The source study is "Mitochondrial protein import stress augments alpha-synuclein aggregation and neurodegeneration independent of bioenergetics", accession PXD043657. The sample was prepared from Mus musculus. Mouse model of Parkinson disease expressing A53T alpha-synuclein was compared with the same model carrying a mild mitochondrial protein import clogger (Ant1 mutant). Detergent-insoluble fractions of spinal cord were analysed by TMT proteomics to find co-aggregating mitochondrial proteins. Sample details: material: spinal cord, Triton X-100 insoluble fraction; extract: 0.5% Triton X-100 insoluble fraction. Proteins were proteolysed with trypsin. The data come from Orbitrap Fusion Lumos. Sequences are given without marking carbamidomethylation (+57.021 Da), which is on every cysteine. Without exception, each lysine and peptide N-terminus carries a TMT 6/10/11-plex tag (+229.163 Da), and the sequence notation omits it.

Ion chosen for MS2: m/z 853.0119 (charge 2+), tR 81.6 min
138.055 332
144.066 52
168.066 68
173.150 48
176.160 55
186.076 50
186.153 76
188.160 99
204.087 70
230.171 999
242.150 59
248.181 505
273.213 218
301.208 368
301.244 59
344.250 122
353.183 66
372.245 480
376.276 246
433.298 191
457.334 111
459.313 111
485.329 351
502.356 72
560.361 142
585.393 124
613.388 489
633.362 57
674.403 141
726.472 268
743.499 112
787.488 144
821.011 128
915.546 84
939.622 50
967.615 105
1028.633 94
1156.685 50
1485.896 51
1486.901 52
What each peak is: 376.276 = y1; 301.208 = b1; 372.245 = b2; 485.329 = b3; 613.388 = b4; 726.472 = b5; 967.615 = b7; 459.313 = y2-64; 560.361 = y3-64; 674.403 = y4-64; 787.488 = y5-64; 915.546 = y6-64; 1028.633 = y7-64; 1156.685 = y8-64; 273.213 = a1; 344.250 = a2; 457.334 = a3; 585.393 = a4; 939.622 = a7; 821.011 = precursor-64^2; 230.171 = cleaved tag
Best match: AALQLQLNTM(ox)K (very high, 99%)
Matched intensity: 70% | Source protein: Dystonin (Dst, Q91ZU6) | Location: 4854-4864 | Taxon: Mus musculus | Observed mass: 1704.009 Da